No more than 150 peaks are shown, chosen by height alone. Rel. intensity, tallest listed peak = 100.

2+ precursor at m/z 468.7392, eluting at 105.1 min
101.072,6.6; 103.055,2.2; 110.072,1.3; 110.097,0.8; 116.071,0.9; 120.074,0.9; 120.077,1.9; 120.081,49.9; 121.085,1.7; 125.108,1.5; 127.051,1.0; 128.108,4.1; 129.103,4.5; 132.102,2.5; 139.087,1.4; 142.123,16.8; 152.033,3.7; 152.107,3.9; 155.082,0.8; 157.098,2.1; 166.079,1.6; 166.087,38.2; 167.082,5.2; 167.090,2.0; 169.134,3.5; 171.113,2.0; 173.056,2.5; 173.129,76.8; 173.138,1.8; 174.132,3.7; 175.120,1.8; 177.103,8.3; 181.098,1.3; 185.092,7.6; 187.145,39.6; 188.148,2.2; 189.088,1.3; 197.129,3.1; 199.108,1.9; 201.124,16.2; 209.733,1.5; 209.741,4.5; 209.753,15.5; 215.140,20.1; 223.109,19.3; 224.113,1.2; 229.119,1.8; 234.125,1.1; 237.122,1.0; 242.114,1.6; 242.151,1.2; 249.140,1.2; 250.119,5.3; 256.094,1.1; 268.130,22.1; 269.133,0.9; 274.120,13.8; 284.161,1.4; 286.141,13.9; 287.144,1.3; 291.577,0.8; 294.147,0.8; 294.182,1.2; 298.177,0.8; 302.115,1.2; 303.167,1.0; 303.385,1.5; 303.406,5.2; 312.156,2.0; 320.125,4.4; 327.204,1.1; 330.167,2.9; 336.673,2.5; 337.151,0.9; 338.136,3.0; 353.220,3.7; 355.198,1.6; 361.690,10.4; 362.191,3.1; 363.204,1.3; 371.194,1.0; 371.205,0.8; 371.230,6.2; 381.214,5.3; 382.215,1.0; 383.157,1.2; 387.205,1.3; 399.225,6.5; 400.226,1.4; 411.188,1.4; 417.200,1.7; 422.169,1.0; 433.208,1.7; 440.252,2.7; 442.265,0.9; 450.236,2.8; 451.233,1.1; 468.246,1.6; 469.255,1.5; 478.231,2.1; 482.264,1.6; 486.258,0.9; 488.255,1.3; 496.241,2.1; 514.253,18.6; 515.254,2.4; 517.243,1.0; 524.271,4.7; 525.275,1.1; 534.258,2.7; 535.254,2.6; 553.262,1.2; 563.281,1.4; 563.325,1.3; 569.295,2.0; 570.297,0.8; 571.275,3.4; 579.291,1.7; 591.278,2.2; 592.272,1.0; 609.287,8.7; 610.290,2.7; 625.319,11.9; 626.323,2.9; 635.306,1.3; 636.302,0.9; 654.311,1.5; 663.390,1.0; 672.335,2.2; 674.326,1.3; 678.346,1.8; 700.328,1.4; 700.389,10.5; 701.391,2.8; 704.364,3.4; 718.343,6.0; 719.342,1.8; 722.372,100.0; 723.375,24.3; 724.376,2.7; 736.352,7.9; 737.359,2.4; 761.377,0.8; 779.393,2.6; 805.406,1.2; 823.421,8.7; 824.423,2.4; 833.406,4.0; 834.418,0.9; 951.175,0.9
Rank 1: TVPSTLDGF - 0.95
PTMs: none; Formula: C42H65N9O15; Monoisotopic mass: 935.4600 Da; Precursor mass error: +4.1 ppm; Matched intensity: 39%; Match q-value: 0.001; Observed mass: 935.464 Da; Termini: one end was not made by the enzyme
Peaks accounted for: F immonium at 120.081; F immonium 13C at 121.085; y(1) at 166.087; y(1) 13C at 167.090; a(2) at 173.129; a(2) 13C at 174.132; b(2) at 201.124; y(2) at 223.109; y(2) 13C at 224.113; internal PST-H2O at 268.130; internal PST-H2O 13C at 269.133; internal VPS at 284.161; internal PST at 286.141; internal PST 13C at 287.144; b(3) at 298.177; internal TLD-H2O at 312.156; y(3)-H2O at 320.125; internal TLD at 330.167; y(3) at 338.136; internal PSTL at 399.225; internal PSTL 13C at 400.226; internal STLD at 417.200; y(4)-H2O at 433.208; b(5) at 486.258; internal PSTLD at 514.253; internal PSTLD 13C at 515.254; y(5)-H2O at 534.258; internal PSTLDG at 571.275; y(7)-H2O at 718.343; y(7)-H2O 13C at 719.342; y(7) at 736.352; y(7) 13C at 737.359

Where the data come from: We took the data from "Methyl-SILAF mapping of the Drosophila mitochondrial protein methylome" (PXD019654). Taxon: Drosophila melanogaster. The enzyme used for digestion was trypsin. Fragmented using HCD.